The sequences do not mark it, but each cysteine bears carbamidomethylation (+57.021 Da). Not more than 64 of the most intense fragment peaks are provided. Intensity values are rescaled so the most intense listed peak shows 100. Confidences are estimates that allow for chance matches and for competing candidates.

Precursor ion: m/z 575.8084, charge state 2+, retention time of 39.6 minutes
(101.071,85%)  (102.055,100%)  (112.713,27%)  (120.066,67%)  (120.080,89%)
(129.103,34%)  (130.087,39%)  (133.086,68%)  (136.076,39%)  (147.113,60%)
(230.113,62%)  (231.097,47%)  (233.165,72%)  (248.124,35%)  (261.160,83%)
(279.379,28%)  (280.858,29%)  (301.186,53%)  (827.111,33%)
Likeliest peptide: no confident match

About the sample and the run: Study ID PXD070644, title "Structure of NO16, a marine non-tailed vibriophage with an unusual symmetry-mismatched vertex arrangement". Species in the dataset: Vibrio anguillarum and Elsinorevirus NO16. Digestion was done with trypsin. Acquisition: HCD on Orbitrap Exploris 240.